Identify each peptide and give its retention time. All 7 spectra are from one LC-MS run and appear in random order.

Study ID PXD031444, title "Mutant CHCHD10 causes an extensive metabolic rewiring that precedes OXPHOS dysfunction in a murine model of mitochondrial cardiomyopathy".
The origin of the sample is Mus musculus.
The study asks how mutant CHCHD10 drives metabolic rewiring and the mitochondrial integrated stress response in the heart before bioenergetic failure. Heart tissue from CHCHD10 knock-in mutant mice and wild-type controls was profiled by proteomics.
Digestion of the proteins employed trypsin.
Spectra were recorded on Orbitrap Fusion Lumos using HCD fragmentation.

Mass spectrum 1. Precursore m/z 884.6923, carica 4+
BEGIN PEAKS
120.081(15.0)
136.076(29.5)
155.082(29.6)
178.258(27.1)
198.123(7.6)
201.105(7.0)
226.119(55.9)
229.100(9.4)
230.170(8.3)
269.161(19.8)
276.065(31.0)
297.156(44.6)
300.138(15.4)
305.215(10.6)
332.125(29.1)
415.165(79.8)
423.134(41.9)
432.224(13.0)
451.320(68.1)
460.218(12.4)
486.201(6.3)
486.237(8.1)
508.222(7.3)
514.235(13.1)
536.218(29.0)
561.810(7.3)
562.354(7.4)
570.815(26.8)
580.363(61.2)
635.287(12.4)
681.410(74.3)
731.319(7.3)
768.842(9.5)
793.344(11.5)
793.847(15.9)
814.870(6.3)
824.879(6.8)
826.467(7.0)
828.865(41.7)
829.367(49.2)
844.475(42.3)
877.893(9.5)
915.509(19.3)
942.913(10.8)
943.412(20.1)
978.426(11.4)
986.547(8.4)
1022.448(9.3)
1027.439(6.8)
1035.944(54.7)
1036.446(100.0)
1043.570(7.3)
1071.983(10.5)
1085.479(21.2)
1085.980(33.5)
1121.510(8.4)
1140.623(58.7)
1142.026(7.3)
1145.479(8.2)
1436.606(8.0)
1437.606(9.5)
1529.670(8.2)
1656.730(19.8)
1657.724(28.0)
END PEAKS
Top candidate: DC[+57.0215]FIVYQGHHGDVGAPMADVILPGAAYTEK[+304.2071]
Chance of being right: 99%
Other contenders: -
Fragment annotation: imm F 120.081 | imm Y 136.076 | int PG 155.082 | int PM-28 201.105 | int GAP 226.119 | int PM 229.100 | b2 276.065 | int PGAA 297.156 | int APM 300.138 | intact tag 305.215 | int PMAD 415.165 | b3 423.134 | y1 451.320 | int PGAAY 460.218 | a4 508.222 | int PMADV 514.235 | b4 536.218 | y8-18(2+) 561.810 | y2-18 562.354 | y8(2+) 570.815 | y2 580.363 | b5 635.287 | y3 681.410 | b14(2+) 793.344 | b14(2+) iso1 793.847 | y13(2+) 826.467 | b15(2+) 828.865 | b15(2+) iso1 829.367 | y4 844.475 | y5 915.509 | b17(2+) 942.913 | b17(2+) iso1 943.412 | b18(2+) 978.426 | y6 986.547 | b19-17(2+) 1027.439 | b19(2+) 1035.944 | b19(2+) iso1 1036.446 | y7 1043.570 | b20(2+) 1085.479 | b20(2+) iso1 1085.980 | y8 1140.623 | b21(2+) 1142.026 | b15 1656.730 | b15 iso1 1657.724
Recorded at 79.1 min

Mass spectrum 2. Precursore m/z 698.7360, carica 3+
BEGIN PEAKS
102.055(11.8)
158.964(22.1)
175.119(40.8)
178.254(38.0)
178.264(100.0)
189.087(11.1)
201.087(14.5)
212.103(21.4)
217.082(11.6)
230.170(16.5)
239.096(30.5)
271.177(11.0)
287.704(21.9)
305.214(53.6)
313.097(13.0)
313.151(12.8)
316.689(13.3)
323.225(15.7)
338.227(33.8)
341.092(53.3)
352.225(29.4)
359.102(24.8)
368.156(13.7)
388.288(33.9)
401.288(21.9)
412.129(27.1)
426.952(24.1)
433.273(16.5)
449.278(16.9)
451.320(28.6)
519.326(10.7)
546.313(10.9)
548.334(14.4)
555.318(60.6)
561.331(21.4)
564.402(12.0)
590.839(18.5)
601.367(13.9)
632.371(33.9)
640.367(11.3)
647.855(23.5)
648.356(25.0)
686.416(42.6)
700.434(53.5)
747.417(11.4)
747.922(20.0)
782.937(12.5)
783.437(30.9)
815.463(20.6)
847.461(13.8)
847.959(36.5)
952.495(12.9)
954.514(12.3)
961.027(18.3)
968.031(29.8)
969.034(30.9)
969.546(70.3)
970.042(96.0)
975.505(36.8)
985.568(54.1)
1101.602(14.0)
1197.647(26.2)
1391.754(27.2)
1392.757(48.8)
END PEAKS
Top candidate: [+304.2071]-LREPPPDAVDVAELLR
Chance of being right: 99%
Other contenders: -
Fragment annotation: imm E 102.055 | y1 175.119 | y2-17 271.177 | b2(2+) 287.704 | intact tag 305.214 | b3(2+) 352.225 | y3 401.288 | b5(2+) 449.278 | b7-18(2+) 546.313 | b7(2+) 555.318 | b8(2+) 590.839 | y5 601.367 | b9(2+) 640.367 | y12(2+) 647.855 | y12(2+) iso1 648.356 | b3-17 686.416 | y6 700.434 | b11(2+) 747.417 | b11(2+) iso1 747.922 | b12(2+) 782.937 | y7 815.463 | b13(2+) 847.461 | y9 985.568 | y11 1197.647 | y13 1391.754
Recorded at 79.0 min

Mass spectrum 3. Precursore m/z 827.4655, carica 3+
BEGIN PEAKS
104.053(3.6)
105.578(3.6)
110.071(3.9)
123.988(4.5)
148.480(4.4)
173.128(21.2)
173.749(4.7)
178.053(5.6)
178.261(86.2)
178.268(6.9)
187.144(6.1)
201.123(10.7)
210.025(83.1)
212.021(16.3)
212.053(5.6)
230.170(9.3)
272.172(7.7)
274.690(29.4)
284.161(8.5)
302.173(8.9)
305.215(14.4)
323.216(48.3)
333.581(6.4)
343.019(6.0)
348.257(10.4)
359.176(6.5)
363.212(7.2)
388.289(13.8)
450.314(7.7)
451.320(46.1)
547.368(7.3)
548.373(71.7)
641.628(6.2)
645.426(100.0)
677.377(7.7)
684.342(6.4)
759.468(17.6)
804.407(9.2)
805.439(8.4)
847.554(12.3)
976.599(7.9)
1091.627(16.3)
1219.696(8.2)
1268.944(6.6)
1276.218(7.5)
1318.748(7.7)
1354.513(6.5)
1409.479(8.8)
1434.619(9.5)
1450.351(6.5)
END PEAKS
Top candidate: TVTIK[+304.2071]EDQVM[+15.9949]QQNPPK[+304.2071]
Chance of being right: 99%
Other contenders: -
Fragment annotation: imm M 104.053 | a2 173.128 | b2 201.123 | y2(2+) 274.690 | b3-18 284.161 | b3 302.173 | intact tag 305.215 | y3(2+) 323.216 | y1 451.320 | y2 548.373 | y3 645.426 | int K[+304.2071]ED 677.377 | y4 759.468 | int K[+304.2071]EDQ 805.439 | b5 847.554 | b6 976.599 | b7 1091.627 | b9 1318.748
Recorded at 40.1 min

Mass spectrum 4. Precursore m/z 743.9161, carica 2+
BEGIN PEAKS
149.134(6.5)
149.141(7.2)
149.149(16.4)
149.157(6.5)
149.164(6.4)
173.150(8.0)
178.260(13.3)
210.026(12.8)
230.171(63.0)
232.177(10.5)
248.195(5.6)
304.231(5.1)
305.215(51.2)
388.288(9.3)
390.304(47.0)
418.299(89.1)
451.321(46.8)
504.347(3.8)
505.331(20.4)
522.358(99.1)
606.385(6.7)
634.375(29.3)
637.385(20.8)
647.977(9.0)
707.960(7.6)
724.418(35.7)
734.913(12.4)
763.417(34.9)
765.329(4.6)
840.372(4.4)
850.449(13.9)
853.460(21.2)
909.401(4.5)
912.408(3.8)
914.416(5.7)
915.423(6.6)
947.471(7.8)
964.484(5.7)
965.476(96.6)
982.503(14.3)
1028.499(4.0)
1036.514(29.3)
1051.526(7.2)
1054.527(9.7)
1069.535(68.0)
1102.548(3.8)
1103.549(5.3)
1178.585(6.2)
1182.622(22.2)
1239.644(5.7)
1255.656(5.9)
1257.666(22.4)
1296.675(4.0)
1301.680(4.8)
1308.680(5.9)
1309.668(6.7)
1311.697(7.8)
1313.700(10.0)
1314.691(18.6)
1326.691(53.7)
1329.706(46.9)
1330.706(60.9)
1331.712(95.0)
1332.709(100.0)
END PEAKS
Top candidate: [+304.2071]-ISEQ[+0.9840]SDAK[+304.2071]
Chance of being right: 99%
Other contenders: -
Fragment annotation: intact tag 305.215 | a1 390.304 | b1 418.299 | y1 451.321 | y2-18 504.347 | b2 505.331 | y2 522.358 | a3 606.385 | b3 634.375 | y3 637.385 | y4 724.418 | parent-18(2+) 734.913 | b4 763.417 | b5 850.449 | y5 853.460 | b6-18 947.471 | y6-18 964.484 | b6 965.476 | y6 982.503 | b7 1036.514 | y7-18 1051.526 | y7 1069.535
Recorded at 26.1 min

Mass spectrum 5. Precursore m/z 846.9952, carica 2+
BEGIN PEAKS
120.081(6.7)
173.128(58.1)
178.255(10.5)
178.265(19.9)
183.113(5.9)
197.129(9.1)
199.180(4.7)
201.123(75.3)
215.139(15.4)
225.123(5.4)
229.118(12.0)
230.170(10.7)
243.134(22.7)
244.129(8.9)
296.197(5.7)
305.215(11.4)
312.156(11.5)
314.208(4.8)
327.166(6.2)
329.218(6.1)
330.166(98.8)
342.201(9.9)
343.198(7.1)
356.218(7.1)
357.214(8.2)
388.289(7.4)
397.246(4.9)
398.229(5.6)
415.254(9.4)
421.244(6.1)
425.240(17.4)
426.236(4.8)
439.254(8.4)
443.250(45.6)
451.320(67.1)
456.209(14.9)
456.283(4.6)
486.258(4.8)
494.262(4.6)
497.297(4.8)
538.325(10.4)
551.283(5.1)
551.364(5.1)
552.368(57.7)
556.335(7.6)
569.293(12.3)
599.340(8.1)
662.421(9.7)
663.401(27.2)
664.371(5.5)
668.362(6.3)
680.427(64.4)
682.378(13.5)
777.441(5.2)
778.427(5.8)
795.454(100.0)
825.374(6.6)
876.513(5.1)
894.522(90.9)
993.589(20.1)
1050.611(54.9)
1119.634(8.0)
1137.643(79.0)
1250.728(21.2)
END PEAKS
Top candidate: TVELLSGVVDQTK[+304.2071]
Chance of being right: 90%
Other contenders: -
Fragment annotation: a2 173.128 | b2-18 183.113 | b2 201.123 | int EL-28 215.139 | int EL-18 225.123 | int VE 229.118 | int EL 243.134 | int SGV 244.129 | int LLS-18 296.197 | intact tag 305.215 | b3-18 312.156 | int LLS 314.208 | b3 330.166 | int VEL 342.201 | int SGVV 343.198 | int ELL 356.218 | int LSGV 357.214 | a4 415.254 | b4-18 425.240 | b4 443.250 | y1 451.320 | y6(2+) 497.297 | b5-18 538.325 | y2 552.368 | b5 556.335 | y3-18 662.421 | y3-17 663.401 | y3 680.427 | b7-18 682.378 | y4-18 777.441 | y4-17 778.427 | y4 795.454 | y5-18 876.513 | y5 894.522 | y6 993.589 | y7 1050.611 | y8-18 1119.634 | y8 1137.643 | y9 1250.728
Recorded at 64.4 min

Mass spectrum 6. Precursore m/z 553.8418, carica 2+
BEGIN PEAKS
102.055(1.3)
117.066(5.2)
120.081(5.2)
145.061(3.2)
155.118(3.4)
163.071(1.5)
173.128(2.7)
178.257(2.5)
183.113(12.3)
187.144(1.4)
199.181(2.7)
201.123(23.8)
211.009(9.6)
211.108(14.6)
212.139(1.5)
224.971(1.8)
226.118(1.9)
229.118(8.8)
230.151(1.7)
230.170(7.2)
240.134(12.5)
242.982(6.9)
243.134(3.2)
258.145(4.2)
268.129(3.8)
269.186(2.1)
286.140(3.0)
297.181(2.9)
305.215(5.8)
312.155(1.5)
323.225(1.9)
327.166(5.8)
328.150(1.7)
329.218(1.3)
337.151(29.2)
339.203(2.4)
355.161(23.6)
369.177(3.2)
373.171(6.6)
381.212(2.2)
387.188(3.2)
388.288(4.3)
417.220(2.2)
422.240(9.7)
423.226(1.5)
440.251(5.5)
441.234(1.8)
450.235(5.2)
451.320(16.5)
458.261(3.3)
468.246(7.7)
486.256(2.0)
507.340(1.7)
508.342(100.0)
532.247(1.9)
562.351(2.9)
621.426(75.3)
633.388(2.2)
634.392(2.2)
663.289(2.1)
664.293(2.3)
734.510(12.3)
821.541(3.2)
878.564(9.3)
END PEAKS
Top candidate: EVGSIIGK[+304.2071]
Chance of being right: 99%
Other contenders: -
Fragment annotation: a1 102.055 | int GS-28 117.066 | int GS 145.061 | a2 201.123 | b2-18 211.108 | b2 229.118 | a3 258.145 | b3-18 268.129 | b3 286.140 | intact tag 305.215 | b4-18 355.161 | b4 373.171 | y1 451.320 | a5 458.261 | b5-18 468.246 | b5 486.256 | y2 508.342 | y3 621.426 | y4 734.510 | y5 821.541 | y6 878.564
Recorded at 38.1 min

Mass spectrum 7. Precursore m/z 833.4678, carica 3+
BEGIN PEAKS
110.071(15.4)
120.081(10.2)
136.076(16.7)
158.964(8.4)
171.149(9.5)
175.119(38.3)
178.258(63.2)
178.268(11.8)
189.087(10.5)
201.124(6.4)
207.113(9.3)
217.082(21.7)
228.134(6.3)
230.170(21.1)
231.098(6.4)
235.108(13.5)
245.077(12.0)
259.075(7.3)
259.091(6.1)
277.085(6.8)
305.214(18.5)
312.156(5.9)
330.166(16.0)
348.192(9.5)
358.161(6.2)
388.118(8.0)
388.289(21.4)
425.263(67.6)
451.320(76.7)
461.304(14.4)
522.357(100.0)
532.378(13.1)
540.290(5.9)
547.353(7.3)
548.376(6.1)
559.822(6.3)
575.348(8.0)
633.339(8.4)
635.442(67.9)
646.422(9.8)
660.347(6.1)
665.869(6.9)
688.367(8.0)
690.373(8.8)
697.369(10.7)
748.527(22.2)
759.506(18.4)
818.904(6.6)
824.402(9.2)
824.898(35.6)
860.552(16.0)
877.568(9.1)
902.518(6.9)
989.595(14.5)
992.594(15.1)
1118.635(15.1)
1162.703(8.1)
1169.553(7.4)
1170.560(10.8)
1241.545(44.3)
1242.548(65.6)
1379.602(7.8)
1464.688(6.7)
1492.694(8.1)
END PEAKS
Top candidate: VK[+304.2071]NLTEEM[+15.9949]AGLDEIIAK[+304.2071]
Chance of being right: 90%
Other contenders: -
Fragment annotation: intact tag 305.214 | int LDE 358.161 | y1 451.320 | y2 522.357 | b2 532.378 | b7(2+) 559.822 | b8(2+) 633.339 | y3 635.442 | b3 646.422 | b9-17(2+) 660.347 | b10-18(2+) 688.367 | b10(2+) 697.369 | y4 748.527 | b4 759.506 | b5 860.552 | y5 877.568 | b6 989.595 | y6 992.594 | b7 1118.635 | y8 1162.703
Recorded at 69.3 min